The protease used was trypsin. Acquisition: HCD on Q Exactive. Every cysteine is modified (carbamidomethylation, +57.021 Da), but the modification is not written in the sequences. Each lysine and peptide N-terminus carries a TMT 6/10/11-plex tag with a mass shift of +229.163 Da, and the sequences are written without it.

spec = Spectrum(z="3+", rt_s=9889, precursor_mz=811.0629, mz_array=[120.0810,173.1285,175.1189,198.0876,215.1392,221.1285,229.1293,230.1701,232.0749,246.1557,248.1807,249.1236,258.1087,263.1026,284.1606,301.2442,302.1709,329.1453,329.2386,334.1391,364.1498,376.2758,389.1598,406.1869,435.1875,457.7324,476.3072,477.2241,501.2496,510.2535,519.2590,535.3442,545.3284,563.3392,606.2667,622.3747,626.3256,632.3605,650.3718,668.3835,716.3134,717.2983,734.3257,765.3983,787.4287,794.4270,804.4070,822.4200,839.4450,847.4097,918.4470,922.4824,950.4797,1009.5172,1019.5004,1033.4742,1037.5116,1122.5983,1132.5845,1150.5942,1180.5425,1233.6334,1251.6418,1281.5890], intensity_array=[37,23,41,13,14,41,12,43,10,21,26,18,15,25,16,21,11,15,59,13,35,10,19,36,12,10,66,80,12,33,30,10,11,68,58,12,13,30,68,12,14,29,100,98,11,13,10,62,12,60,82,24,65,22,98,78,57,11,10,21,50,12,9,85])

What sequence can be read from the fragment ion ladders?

The precursor, m/z 811.0629 with charge state 3+, has neutral mass 2430.167 Da.

We read the y series from the C-terminus, starting from water plus a proton (19.018):
y1 175.1189: +156.1011 = R
y2 246.1557: +71.0368 = A
y3 406.1869: +160.0312 = C(+57.02)
y4 477.2241: +71.0372 = A
y5 606.2667: +129.0426 = E
y6 734.3257: +128.0590 = Q
y7 847.4097: +113.0840 = L/I
y8 918.4470: +71.0373 = A
y9 1033.4742: +115.0272 = D
y10 1180.5425: +147.0683 = F
y11 1281.5890: +101.0465 = T
Difference between MH+ and the last y ion: 1149.59 = residues left unassigned

Here is the b series, read from the N-terminus and starting from a proton (1.007):
b1 329.2386: +328.2313 = V with the terminal +229.16
b2 476.3072: +147.0686 = F
b3 563.3392: +87.0320 = S
b4 650.3718: +87.0326 = S
b5 765.3983: +115.0265 = perhaps D
b6 822.4200: +57.0217 = G
b7 950.4797: +128.0597 = Q
b8 1037.5116: +87.0319 = S
b9 1150.5942: +113.0826 = L/I
b10 1251.6418: +101.0476 = T

From these steps alone: VFSS[115.0265 Da]GQSLTFDALQEACAR. L = Leu or Ile.

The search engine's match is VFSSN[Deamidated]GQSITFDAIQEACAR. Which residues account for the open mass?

Gap 115.0265 -> N[Deamidated] (115.027)
The whole peptide comes to 2430.169 Da, against 2430.167 measured.

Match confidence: 0.99
Assignments: {"120.0810": "immonium F", "175.1189": "y1+", "215.1392": "internal-IT", "221.1285": "internal-TF-CO", "229.1293": "y2-NH3+", "230.1701": "intact tag", "232.0749": "internal-AC", "246.1557": "y2+", "249.1236": "internal-TF", "258.1087": "internal-QE", "263.1026": "internal-FD", "284.1606": "internal-SIT-H2O", "301.2442": "a1+", "302.1709": "internal-SIT", "329.1453": "internal-QEA", "329.2386": "b1+", "334.1391": "internal-FDA", "364.1498": "internal-TFD", "389.1598": "y3-NH3+", "406.1869": "y3+", "435.1875": "internal-TFDA", "476.3072": "b2+", "477.2241": "y4+", "535.3442": "a3+", "545.3284": "b3-H2O+", "563.3392": "b3+", "606.2667": "y5+", "622.3747": "a4+", "632.3605": "b4-H2O+", "650.3718": "b4+", "716.3134": "y6-H2O+", "717.2983": "y6-NH3+", "734.3257": "y6+", "765.3983": "b5+", "794.4270": "a6+", "804.4070": "b6-H2O+", "822.4200": "b6+", "847.4097": "y7+", "918.4470": "y8+", "922.4824": "a7+", "950.4797": "b7+", "1009.5172": "a8+", "1019.5004": "b8-H2O+", "1033.4742": "y9+", "1037.5116": "b8+", "1122.5983": "a9+", "1132.5845": "b9-H2O+", "1150.5942": "b9+", "1180.5425": "y10+", "1233.6334": "b10-H2O+", "1251.6418": "b10+", "1281.5890": "y11+"}